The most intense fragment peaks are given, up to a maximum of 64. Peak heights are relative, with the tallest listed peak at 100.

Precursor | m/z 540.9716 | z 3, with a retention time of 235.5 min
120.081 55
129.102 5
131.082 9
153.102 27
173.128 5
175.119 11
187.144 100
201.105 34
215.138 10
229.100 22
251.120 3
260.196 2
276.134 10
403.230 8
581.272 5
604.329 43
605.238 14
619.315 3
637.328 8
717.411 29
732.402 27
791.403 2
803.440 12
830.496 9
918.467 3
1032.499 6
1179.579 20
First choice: SAFQFPLLIGSEALK
Certainty: probable
Calculated monoisotopic mass: 1619.8923 Da; Error: +0.4 ppm; Bond coverage: 5 of 14; Organism: Pseudomonas putida
What each peak is: imm F 120.08, y6+ 604.33, y7+ 717.41, a2+ 131.08, y8+ 830.50, b5+ 581.27, y1-H2O+ 129.10, y2+ 260.20, b7+ 791.40

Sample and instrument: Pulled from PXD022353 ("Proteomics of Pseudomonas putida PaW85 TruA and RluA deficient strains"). The sample was taken from Pseudomonas putida KT2440. Experimental condition: strain: PaW85 (KT2440 isogenic); material: whole cells; genotype: rluA deletion; medium: M9 glucose + casamino acids; time: mid-log phase. Proteins were proteolysed with trypsin. The measurements were made on LTQ Orbitrap XL.